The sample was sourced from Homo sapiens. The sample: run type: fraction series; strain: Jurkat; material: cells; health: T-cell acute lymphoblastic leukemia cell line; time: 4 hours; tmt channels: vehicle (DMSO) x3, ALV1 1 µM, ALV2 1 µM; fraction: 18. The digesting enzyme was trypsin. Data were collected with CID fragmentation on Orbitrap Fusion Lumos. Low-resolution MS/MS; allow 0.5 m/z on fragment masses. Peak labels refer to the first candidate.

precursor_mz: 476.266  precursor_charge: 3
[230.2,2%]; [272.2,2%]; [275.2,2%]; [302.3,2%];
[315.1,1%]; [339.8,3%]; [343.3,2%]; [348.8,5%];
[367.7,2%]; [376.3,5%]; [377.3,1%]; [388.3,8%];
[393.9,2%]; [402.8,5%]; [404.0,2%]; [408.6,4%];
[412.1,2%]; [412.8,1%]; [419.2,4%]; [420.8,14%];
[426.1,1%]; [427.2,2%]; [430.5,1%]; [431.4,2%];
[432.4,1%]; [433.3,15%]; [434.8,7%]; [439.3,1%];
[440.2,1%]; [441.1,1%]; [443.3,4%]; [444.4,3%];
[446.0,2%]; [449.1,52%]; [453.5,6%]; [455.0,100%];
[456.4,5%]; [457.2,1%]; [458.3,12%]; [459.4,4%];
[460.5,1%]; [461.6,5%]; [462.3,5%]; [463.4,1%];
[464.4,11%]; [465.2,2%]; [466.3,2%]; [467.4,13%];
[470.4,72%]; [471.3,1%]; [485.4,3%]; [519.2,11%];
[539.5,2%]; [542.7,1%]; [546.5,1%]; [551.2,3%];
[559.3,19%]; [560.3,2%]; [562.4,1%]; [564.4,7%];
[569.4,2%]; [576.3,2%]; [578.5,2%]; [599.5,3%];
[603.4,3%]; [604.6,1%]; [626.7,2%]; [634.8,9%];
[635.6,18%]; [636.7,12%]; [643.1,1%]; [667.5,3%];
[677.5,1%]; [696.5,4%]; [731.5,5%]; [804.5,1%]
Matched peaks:
y2 272.2
y3 458.3
y4 559.3
y5 696.5
y5^2 348.8
b1 343.3
b2 456.4
b3 603.4
b4 731.5
b5^2 434.8
b6^2 485.4
precursor-H2O^3 470.4
b2 iso1 457.2
y3 iso1 459.4
y4 iso1 560.3
b3 iso1 604.6
Top candidate: [+229.1629]-LLM[+15.9949]QHTWPR - very strong
PTMs: a TMT 6/10/11-plex tag on the N-terminus and oxidation on M3; Chemical formula: C62[13C]4H104N17[15N]O15S; Monoisotopic mass: 1425.7754 Da; Intensity explained: 28%; Cleavages seen: 7 of 8; From protein: TELO2-interacting protein 2 (TTI2, Q6NXR4); Position in protein: 412-420; Protein's organism: Homo sapiens; Measured neutral mass: 1425.776 Da; Residues whose order the peaks leave open: P8-R9